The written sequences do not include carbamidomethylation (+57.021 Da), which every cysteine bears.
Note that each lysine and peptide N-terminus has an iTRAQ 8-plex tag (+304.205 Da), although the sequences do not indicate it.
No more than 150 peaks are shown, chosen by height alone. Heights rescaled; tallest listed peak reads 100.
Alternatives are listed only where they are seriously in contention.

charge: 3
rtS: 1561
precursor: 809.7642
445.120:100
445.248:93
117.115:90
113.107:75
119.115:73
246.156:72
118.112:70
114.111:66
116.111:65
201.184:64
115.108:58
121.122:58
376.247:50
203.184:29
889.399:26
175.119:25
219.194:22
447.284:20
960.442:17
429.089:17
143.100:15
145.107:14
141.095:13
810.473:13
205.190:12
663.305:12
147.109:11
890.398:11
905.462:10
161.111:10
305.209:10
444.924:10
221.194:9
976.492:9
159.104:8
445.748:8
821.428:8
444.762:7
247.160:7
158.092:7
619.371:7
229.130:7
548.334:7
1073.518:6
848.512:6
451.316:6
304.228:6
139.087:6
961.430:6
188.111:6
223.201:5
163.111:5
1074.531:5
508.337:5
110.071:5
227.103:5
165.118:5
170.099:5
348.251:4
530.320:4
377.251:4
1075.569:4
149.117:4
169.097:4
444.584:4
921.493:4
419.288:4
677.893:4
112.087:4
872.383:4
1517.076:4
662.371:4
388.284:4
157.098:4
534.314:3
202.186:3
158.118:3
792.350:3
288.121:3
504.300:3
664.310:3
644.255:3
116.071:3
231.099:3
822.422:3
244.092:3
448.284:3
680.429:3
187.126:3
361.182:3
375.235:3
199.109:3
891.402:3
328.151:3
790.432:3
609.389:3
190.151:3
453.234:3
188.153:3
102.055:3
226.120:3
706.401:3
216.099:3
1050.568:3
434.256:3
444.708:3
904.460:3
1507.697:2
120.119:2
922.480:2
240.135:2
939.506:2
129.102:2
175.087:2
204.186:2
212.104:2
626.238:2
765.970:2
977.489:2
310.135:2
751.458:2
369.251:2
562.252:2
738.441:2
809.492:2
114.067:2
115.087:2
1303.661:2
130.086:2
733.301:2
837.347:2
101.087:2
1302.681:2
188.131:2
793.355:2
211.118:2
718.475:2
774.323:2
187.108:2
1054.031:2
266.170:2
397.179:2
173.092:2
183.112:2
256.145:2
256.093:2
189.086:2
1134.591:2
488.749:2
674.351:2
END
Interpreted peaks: 175.119 [y1+ +R] | 246.156 [y2+ +A] | 361.182 [y3+ +D] | 562.252 [y5+ +SN] | 663.305 [y6+ +T] | 792.350 [y7+ +E] | 889.399 [y8+ +P] | 960.442 [y9+ +A] | 1073.518 [y10+ +L] | 376.247 [b1+ +A] | 447.284 [b2+ +A] | 548.334 [b3+ +T] | 619.371 [b4+ +A] | 706.401 [b5+ +S] | 821.428 [b6+ +D] | 922.480 [b7+ +T] | 677.893 [b8++ +K] | 158.092 [y1-NH3+] | 229.130 [y2-NH3+] | 872.383 [y8-NH3+] | 530.320 [b3-H2O+] | 904.460 [b7-H2O+] | 348.251 [a1+] | 419.288 [a2+] | 310.135 [internal PET-H2O] | 328.151 [internal PET] | 644.255 [internal PETSND] | 718.475 [internal TKLA] | 102.055 [imm. E] | 112.087 [imm. R-NH3] | 305.209 [tag ion] | 113.107 [reporter ion] | 114.111 [reporter ion] | 115.108 [reporter ion] | 116.111 [reporter ion] | 117.115 [reporter ion] | 118.112 [reporter ion] | 119.115 [reporter ion] | 120.119 [reporter ion] | 121.122 [reporter ion] | 247.160 [y2+ 13C] | 377.251 [b1+ 13C] | 448.284 [b2+ 13C] | 664.310 [y6+ 13C] | 793.355 [y7+ 13C] | 822.422 [b6+ 13C] | 890.398 [y8+ 13C] | 891.402 [y8+ 13C2] | 961.430 [y9+ 13C] | 1074.531 [y10+ 13C]
Top candidate: AATASDTKLAPETSNDAR [near certain, 99%]
Elemental formula: C87[13C]14H171N29[15N]2O37; Calculated mass: 2426.2863 Da; Precursor error: -6.4 ppm; Cleavages seen: 16 of 17

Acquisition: The sample analysed here came from Rattus rattus. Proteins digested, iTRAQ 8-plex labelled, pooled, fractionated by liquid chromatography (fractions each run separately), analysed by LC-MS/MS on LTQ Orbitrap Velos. Conditions of this sample: material: INS-1E insulinoma cells; strain: INS-1E. The digestion used trypsin. Mass spectrometer LTQ Orbitrap Velos, fragmentation HCD.